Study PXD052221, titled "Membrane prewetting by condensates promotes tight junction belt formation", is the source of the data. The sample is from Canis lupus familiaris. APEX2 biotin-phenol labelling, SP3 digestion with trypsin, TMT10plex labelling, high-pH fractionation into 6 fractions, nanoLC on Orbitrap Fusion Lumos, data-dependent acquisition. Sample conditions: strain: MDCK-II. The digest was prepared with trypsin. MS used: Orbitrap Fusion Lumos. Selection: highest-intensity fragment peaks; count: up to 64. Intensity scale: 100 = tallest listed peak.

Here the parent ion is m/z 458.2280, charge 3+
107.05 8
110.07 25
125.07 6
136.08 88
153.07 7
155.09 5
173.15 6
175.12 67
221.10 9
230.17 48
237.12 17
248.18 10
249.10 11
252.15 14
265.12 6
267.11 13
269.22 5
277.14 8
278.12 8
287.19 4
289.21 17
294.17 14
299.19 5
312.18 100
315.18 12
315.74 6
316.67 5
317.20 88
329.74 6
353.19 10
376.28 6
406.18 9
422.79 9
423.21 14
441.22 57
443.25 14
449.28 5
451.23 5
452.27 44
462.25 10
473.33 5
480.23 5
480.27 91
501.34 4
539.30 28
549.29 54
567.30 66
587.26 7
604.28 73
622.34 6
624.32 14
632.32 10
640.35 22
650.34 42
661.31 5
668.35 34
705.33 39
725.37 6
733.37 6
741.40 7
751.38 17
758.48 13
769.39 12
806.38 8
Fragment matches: 110.07 -> H immonium, 136.08 -> Y immonium, 175.12 -> y1+, 230.17 -> intact tag, 237.12 -> int(TY-CO), 249.10 -> int(EH-H2O), 265.12 -> int(TY), 267.11 -> int(EH), 289.21 -> a1+, 294.17 -> y2-H2O+, 312.18 -> y2+, 317.20 -> b1+, 423.21 -> y3-H2O+, 441.22 -> y3+, 452.27 -> a2+, 462.25 -> b2-H2O+, 480.27 -> b2+, 539.30 -> a3+, 549.29 -> b3-H2O+, 567.30 -> b3+, 587.26 -> y4-NH3+, 604.28 -> y4+, 640.35 -> a4+, 650.34 -> b4-H2O+, 668.35 -> b4+, 705.33 -> y5+, 741.40 -> a5+, 751.38 -> b5-H2O+, 769.39 -> b5+, 806.38 -> y6+
Match: [+229.1629]-SYSTTYEHR - 99%
Modified residues: a TMT 6/10/11-plex tag on the N-terminus
Chemical formula: C57[13C]4H90N15[15N]O20
Matched intensity: 81%
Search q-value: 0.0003
Protein match: Amino acid transporter (SLC1A5, K7ZSN9)
Location: 204-212
Organism: Canis lupus
Stretches of unproven order: none